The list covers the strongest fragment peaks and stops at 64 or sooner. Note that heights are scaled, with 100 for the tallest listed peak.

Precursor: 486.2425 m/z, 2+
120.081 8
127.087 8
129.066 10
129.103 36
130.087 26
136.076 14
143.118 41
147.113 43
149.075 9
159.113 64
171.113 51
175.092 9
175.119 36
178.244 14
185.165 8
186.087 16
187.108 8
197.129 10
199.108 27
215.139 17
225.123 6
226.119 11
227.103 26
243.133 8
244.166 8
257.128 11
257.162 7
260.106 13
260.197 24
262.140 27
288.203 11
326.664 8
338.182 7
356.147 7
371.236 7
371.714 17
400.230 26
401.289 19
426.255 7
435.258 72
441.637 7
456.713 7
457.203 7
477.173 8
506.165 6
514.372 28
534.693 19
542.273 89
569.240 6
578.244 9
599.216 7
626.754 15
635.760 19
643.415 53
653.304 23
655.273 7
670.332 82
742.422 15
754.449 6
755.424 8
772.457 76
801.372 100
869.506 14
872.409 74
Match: VAMQGFYR, confident, 99%
Chemical formula: C44H66N12O11S | Mass error: +1.0 ppm | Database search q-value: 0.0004 | Neutral mass: 970.470 Da
Identified fragments: 801.372: y6 | 542.273: y4 | 670.332: y5 | 872.409: y7 | 171.113: b2 | 143.118: a2 | 175.119: y1 | 653.304: y5-17 | 136.076: Y immonium | 120.081: F immonium | 338.182: y2

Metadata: This sample is of Moorella thermoacetica ATCC 39073 origin. The sample: strain: ATCC 39073. The protease used was trypsin. MS instrument: Orbitrap Fusion Lumos | fragmentation: HCD.